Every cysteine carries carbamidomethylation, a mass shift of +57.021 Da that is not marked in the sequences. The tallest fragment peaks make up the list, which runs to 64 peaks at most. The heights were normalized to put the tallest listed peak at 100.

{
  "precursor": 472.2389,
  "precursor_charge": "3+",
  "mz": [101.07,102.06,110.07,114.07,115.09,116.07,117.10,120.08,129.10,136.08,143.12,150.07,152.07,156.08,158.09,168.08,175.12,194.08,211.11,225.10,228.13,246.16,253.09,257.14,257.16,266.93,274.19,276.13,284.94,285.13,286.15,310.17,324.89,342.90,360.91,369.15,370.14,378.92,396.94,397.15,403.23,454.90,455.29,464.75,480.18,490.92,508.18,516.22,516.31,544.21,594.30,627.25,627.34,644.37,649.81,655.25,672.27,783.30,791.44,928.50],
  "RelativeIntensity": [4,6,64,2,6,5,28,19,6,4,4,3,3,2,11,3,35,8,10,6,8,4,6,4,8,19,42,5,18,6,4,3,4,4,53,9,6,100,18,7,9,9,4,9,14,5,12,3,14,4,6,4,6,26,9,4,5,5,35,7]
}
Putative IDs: {"VQGSDHFQLEVR": 0.99}
Mods: none
Formula: C61H95N19O20
Bond coverage: 8 of 11
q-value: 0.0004
Protein: Beta-glucuronidase (Gusb, P06760)
Protein's organism: Rattus norvegicus
Observed mass: 1413.695 Da
Identified fragments:
  110.07 immonium H
  274.19 y2+
  175.12 y1+
  791.44 y6+
  644.37 y5+
  120.08 immonium F
  516.31 y4+
  158.09 y1-NH3+
  211.11 b2-NH3+
  464.75 y7++
  403.23 y3+
  649.81 y11-NH3++
  228.13 b2+
  257.16 a3+
  397.15 int(GSDH)
  928.50 y7+
  225.10 int(DH-CO)
  253.09 int(DH)
  285.13 int(HF)
  627.34 y5-NH3+
  594.30 y10++
  102.06 immonium E
  276.13 int(FQ)
  101.07 immonium Q
  257.14 int(HF-CO)

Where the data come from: The sample was taken from Rattus norvegicus. Sample conditions: method: nanoLC-MS/MS, data-dependent acquisition, label-free. Digested with trypsin.